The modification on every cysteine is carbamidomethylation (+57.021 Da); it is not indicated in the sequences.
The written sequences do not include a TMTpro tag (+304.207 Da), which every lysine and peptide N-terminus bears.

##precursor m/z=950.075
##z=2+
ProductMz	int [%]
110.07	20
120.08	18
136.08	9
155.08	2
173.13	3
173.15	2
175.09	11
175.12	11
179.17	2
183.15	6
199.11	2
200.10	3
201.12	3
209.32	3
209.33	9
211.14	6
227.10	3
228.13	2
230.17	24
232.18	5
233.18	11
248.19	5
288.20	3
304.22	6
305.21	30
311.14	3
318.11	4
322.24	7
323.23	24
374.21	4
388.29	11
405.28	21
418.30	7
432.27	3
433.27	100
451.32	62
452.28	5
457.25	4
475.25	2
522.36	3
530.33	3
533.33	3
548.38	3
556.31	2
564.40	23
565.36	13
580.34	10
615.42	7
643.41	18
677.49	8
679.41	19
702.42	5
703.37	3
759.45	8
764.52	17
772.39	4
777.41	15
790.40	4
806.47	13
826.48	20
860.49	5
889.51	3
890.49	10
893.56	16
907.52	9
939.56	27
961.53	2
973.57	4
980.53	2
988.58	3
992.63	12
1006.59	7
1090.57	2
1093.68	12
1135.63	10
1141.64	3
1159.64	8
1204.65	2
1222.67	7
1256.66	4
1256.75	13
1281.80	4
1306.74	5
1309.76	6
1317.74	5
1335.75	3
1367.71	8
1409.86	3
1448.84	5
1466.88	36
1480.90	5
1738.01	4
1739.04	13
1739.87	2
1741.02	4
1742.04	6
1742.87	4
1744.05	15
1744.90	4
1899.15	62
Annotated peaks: 136.08 [immonium Y], 173.13 [internal TV-CO], 183.15 [internal PI-CO], 201.12 [internal TV], 211.14 [internal PI], 305.21 [tag ion], 374.21 [internal PIY], 405.28 [a1], 433.27 [b1], 451.32 [y1], 475.25 [internal PIYT], 530.33 [b2], 564.40 [y2], 615.42 [a3], 643.41 [b3], 677.49 [y3], 703.37 [internal PIYTVE], 764.52 [y4], 806.47 [b4], 889.51 [b5-H2O], 890.49 [b5-NH3], 893.56 [y5], 907.52 [b5], 988.58 [b6-H2O], 992.63 [y6], 1006.59 [b6], 1093.68 [y7], 1135.63 [b7], 1204.65 [b8-H2O], 1222.67 [b8], 1256.75 [y8], 1317.74 [b9-H2O], 1335.75 [b9], 1448.84 [b10], 1466.88 [y10], 1899.15 [precursor]
Sequence: QPIYTVESLLK
Conf.: secure
PTMs: only the fixed ones; Chemical formula: C76[13C]14H149N15[15N]4O24; Bonds covered: 10 of 10; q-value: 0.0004; Order not shown by the fragments: none

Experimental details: The sample comes from Python bivittatus. Experimental condition: material: heart ventricle tissue; mixed: pooled feeding timepoints (TMT multiplex). Cleaved with trypsin. Acquisition instrument: Q Exactive HF-X. Peaks come from MaxQuant's processed lists, in which most multiply charged fragments are given as 1+.